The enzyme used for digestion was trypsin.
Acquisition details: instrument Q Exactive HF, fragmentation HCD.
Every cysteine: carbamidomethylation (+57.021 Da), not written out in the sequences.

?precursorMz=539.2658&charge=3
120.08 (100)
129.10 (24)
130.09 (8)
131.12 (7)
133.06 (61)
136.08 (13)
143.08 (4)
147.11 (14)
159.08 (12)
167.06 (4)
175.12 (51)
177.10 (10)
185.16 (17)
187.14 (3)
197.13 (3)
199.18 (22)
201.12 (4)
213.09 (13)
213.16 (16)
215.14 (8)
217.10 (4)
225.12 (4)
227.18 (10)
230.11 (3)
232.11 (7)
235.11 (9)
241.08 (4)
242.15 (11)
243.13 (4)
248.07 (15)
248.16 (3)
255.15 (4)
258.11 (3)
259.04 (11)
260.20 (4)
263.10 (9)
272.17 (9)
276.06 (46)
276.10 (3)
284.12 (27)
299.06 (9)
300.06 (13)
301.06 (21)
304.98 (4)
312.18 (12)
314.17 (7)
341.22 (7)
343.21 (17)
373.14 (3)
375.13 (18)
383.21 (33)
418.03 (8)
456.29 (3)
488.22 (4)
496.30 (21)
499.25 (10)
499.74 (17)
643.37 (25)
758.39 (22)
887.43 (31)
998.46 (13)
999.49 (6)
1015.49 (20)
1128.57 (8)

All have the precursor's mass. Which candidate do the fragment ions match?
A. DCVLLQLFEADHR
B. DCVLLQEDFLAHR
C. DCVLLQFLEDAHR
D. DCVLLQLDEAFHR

Candidate B.

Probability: 99%
Matched peaks: 120.08: F immonium; 175.12: y1; 185.16: VL-CO internal; 199.18: LL-CO internal; 213.16: VL internal; 227.18: LL internal; 230.11: QE-CO internal; 235.11: DF-CO internal; 242.15: LQ internal; 248.07: a2; 258.11: QE internal; 263.10: DF internal; 276.06: b2; 312.18: y2; 373.14: QED internal; 375.13: b3; 383.21: y3; 488.22: b4; 496.30: y4; 499.25: y8-H2O++; 499.74: y8-NH3++; 643.37: y5; 758.39: y6; 887.43: y7; 998.46: y8-NH3; 1015.49: y8; 1128.57: y9